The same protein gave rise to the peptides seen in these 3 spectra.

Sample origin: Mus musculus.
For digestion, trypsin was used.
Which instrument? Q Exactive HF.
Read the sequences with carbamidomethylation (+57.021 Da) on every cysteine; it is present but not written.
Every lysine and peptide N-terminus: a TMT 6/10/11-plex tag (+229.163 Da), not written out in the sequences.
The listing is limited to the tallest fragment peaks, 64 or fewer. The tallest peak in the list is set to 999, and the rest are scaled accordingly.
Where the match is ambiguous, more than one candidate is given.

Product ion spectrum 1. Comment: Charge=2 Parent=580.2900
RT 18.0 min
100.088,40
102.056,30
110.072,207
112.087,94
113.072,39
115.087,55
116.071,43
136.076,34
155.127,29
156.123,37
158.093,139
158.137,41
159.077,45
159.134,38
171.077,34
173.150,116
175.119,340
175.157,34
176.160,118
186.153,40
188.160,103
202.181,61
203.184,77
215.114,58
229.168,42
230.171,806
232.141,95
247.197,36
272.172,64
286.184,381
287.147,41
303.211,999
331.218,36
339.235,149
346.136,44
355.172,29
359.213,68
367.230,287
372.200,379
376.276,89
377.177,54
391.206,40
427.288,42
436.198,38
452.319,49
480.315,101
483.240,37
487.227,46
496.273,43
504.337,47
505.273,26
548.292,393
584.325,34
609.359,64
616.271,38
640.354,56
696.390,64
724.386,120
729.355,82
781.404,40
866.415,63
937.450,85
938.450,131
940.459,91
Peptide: HIEDGM[Oxidation]GR
Reliability: 0.99
Peak assignments:
100.088,40 = none
102.056,30 = Imm-E
110.072,207 = Imm-H
112.087,94 = Imm-R-NH3
113.072,39 = none
115.087,55 = none
116.071,43 = none
136.076,34 = none
155.127,29 = none
156.123,37 = none
158.093,139 = y1-NH3
158.137,41 = none
159.077,45 = none
159.134,38 = none
171.077,34 = none
173.150,116 = none
175.119,340 = y1
175.157,34 = none
176.160,118 = none
186.153,40 = none
188.160,103 = none
202.181,61 = none
203.184,77 = none
215.114,58 = y2-NH3
229.168,42 = none
230.171,806 = whole tag
232.141,95 = y2
247.197,36 = none
272.172,64 = none
286.184,381 = none
287.147,41 = none
303.211,999 = none
331.218,36 = none
339.235,149 = a1
346.136,44 = none
355.172,29 = none
359.213,68 = none
367.230,287 = b1
372.200,379 = y4-CH4SO
376.276,89 = none
377.177,54 = none
391.206,40 = b5++
427.288,42 = none
436.198,38 = y4
452.319,49 = a2
480.315,101 = b2
483.240,37 = none
487.227,46 = y5-CH4SO
496.273,43 = none
504.337,47 = none
505.273,26 = none
548.292,393 = p-CH4SO++
584.325,34 = none
609.359,64 = b3
616.271,38 = y6-CH4SO
640.354,56 = none
696.390,64 = a4
724.386,120 = b4
729.355,82 = y7-CH4SO
781.404,40 = b5
866.415,63 = none
937.450,85 = none
938.450,131 = none
940.459,91 = none

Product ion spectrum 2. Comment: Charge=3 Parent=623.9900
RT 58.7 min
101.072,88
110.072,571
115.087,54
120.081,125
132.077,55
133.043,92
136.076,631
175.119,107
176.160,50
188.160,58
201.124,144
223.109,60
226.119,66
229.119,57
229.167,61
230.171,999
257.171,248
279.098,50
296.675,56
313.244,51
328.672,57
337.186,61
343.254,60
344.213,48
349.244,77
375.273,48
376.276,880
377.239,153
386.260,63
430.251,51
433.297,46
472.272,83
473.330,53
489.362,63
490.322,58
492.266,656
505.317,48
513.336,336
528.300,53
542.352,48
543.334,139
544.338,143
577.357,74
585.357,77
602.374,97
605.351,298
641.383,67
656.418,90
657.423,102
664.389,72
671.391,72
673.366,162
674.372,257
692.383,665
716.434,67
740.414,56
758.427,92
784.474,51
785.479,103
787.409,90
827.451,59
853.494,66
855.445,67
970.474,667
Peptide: FDLSYDLNCHK
Reliability: 0.90
Peak assignments:
101.072,88 = none
110.072,571 = Imm-H
115.087,54 = none
120.081,125 = Imm-F
132.077,55 = none
133.043,92 = Imm-C(cam)
136.076,631 = Imm-Y
175.119,107 = none
176.160,50 = none
188.160,58 = none
201.124,144 = int(LS)
223.109,60 = none
226.119,66 = none
229.119,57 = int(DL)
229.167,61 = none
230.171,999 = whole tag
257.171,248 = y2++
279.098,50 = int(YD)
296.675,56 = none
313.244,51 = none
328.672,57 = y3-NH3++
337.186,61 = y3++
343.254,60 = none
344.213,48 = none
349.244,77 = a1
375.273,48 = none
376.276,880 = y1
377.239,153 = b1
386.260,63 = none
430.251,51 = none
433.297,46 = none
472.272,83 = none
473.330,53 = none
489.362,63 = none
490.322,58 = none
492.266,656 = b2
505.317,48 = none
513.336,336 = y2
528.300,53 = none
542.352,48 = none
543.334,139 = none
544.338,143 = none
577.357,74 = a3
585.357,77 = none
602.374,97 = none
605.351,298 = b3
641.383,67 = none
656.418,90 = none
657.423,102 = none
664.389,72 = a4
671.391,72 = none
673.366,162 = y3
674.372,257 = b4-H2O
692.383,665 = b4
716.434,67 = none
740.414,56 = none
758.427,92 = none
784.474,51 = none
785.479,103 = none
787.409,90 = y4
827.451,59 = a5
853.494,66 = none
855.445,67 = b5
970.474,667 = b6

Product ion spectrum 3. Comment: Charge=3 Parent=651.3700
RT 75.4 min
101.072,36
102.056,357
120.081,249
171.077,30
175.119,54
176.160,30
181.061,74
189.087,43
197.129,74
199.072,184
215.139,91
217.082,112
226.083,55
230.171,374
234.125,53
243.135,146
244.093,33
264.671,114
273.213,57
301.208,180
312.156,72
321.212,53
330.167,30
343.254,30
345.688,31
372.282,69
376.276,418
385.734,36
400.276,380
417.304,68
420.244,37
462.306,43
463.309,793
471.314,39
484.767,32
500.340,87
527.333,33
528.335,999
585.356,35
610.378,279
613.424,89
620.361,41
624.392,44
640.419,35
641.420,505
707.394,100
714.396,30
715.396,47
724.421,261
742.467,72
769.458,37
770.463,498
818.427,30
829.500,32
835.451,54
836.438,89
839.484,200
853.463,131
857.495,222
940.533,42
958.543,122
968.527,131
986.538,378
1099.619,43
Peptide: AVQLESELENFSK
Reliability: 0.90
Peak assignments:
101.072,36 = Imm-Q
102.056,357 = Imm-E
120.081,249 = Imm-F
171.077,30 = none
175.119,54 = none
176.160,30 = none
181.061,74 = none
189.087,43 = int(ES-CO)
197.129,74 = none
199.072,184 = int(ES-H2O)
215.139,91 = int(LE-CO)
217.082,112 = int(ES)
226.083,55 = int(EN-H2O)
230.171,374 = whole tag
234.125,53 = none
243.135,146 = int(LE)
244.093,33 = int(EN)
264.671,114 = none
273.213,57 = a1
301.208,180 = b1
312.156,72 = int(LES-H2O)
321.212,53 = none
330.167,30 = int(LES)
343.254,30 = none
345.688,31 = none
372.282,69 = a2
376.276,418 = y1
385.734,36 = none
400.276,380 = b2
417.304,68 = none
420.244,37 = none
462.306,43 = none
463.309,793 = y2
471.314,39 = none
484.767,32 = none
500.340,87 = a3
527.333,33 = none
528.335,999 = b3
585.356,35 = none
610.378,279 = y3
613.424,89 = a4
620.361,41 = none
624.392,44 = b4-NH3
640.419,35 = none
641.420,505 = b4
707.394,100 = y4-NH3
714.396,30 = none
715.396,47 = none
724.421,261 = y4
742.467,72 = a5
769.458,37 = none
770.463,498 = b5
818.427,30 = none
829.500,32 = a6
835.451,54 = y5-H2O
836.438,89 = y5-NH3
839.484,200 = b6-H2O
853.463,131 = y5
857.495,222 = b6
940.533,42 = none
958.543,122 = a7
968.527,131 = b7-H2O
986.538,378 = b7
1099.619,43 = b8

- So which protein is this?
  Mitofusin-1 (Mfn1, Q811U4).

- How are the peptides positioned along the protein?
  HIEDGMGR (448-455), FDLSYDLNCHK (501-511), AVQLESELENFSK (719-731).

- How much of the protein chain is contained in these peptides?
  Out of 741 residues, 32; that is 4%.